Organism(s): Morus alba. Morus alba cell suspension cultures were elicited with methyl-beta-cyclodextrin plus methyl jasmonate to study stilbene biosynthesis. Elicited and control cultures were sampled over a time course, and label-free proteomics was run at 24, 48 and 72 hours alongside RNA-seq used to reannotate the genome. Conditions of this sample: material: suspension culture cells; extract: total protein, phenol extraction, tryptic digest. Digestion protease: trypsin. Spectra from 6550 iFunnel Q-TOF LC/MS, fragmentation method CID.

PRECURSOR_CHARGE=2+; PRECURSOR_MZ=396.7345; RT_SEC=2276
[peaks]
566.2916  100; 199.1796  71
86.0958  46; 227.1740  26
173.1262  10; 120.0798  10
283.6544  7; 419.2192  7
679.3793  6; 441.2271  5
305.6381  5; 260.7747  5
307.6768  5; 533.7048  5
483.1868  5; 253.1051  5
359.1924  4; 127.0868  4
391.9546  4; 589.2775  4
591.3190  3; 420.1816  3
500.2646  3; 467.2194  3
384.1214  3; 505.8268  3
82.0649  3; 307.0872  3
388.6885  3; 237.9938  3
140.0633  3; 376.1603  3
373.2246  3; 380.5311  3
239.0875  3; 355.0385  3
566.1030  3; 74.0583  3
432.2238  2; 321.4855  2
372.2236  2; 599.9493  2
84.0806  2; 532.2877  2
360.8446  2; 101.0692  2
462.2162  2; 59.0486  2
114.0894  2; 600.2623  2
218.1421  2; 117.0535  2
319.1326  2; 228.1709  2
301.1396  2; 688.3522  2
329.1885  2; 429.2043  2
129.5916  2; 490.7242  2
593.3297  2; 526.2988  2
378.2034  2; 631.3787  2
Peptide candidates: {"LIFGNTK": "55%"}
Observed mass: 791.454 Da
Identified fragments:
84.0806  imm K-17
86.0958  imm L/I
120.0798  imm F
199.1796  a2
227.1740  b2
283.6544  y5(2+)
419.2192  y4
432.2238  int. IFGN
566.2916  y5
679.3793  y6